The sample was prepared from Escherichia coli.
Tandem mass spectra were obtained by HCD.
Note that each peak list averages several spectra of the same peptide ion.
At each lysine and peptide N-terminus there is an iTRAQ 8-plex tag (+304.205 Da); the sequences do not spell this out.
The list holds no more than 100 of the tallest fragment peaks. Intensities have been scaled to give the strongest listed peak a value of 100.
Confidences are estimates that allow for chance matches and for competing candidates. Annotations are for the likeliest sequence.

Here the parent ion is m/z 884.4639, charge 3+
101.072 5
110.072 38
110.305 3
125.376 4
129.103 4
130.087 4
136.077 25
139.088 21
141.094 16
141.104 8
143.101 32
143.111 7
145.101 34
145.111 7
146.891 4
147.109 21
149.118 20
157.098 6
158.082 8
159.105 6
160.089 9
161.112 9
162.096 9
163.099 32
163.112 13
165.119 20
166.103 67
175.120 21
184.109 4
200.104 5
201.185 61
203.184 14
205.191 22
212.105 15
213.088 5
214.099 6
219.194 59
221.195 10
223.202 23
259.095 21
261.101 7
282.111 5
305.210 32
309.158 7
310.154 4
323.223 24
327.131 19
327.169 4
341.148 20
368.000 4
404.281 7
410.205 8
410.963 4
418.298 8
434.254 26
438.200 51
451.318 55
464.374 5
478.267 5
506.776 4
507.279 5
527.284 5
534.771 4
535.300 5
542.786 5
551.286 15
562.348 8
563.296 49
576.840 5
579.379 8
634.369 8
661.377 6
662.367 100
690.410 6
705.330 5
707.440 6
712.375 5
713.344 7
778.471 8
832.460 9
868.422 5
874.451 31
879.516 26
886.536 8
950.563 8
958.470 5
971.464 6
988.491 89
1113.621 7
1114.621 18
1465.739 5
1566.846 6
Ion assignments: 662.367 (b3); 988.491 (b6); 451.318 (y1); 438.200 (internal PPNE); 563.296 (b2); 305.210 (tag ion); 874.451 (b5); 434.254 (b1); 879.516 (y5); 136.077 (immonium Y); 341.148 (internal PNE); 327.131 (internal PDN); 551.286 (internal PPNEI); 832.460 (y12++); 778.471 (y4); 950.563 (y6); 634.369 (a3); 579.379 (y2); 562.348 (y2-NH3); 309.158 (internal NPP); 1113.621 (y7); 690.410 (y3-NH3); 707.440 (y3); 971.464 (b6-NH3); 1566.846 (y11); 101.072 (immonium Q); 535.300 (a2)
Peptide call: EEVPDNPPNEIYATAQQK
Confidence in the match: 99%
Theoretical neutral mass: 2650.3700 Da
Bond coverage: 13 of 17
Source protein: Outer membrane protein assembly factor BamD (bamD, P0AC02)